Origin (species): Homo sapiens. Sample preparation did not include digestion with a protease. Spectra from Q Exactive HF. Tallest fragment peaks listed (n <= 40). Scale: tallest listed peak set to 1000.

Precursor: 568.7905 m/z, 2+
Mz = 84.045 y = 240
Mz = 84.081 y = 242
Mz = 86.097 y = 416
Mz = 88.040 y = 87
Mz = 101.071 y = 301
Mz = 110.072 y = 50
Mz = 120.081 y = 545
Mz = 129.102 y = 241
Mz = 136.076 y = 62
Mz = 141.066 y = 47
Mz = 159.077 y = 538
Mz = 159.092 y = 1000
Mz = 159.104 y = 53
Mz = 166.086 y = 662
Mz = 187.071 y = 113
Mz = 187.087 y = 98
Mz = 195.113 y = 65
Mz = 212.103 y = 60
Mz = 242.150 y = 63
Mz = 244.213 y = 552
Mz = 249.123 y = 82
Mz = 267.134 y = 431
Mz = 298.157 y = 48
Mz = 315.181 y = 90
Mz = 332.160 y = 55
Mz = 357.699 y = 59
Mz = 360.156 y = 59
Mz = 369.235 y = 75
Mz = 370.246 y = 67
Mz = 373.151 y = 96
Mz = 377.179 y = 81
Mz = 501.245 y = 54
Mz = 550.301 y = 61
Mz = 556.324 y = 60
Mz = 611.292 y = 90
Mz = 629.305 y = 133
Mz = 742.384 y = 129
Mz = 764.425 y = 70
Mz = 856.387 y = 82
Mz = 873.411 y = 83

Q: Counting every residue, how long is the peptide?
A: 9 amino acid residues.

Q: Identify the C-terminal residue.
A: F, phenylalanine.

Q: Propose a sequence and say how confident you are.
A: DAWKQLQTF (near certain)

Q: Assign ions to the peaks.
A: imm Q-NH3 = 84.045 | imm K-NH3 = 84.081 | imm L/I = 86.097 | a1+ = 88.040 | imm Q = 101.071 | imm F = 120.081 | a2+ = 159.077 | imm W = 159.092 | y1+ = 166.086 | b2+ = 187.071 | internal-QL = 242.150 | y2-H2O+ = 249.123 | y2+ = 267.134 | internal-WK = 315.181 | internal-KQL = 370.246 | b3+ = 373.151 | y3-H2O+ = 377.179 | b4+ = 501.245 | internal-WKQL = 556.324 | b5-H2O+ = 611.292 | b5+ = 629.305 | b6+ = 742.384 | y6+ = 764.425

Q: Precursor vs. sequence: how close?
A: Computed m/z 568.7904, giving +0.2 ppm error.

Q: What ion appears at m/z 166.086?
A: Assignment for m/z 166.086: y1+, i.e. the last residue (F), charge 1+.

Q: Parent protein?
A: Acyl-coenzyme A thioesterase 1 (ACOT1, Q86TX2), residues 397 to 405 (shared; other genes: 1).

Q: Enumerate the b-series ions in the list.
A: b2, b3, b4, b5 and b6.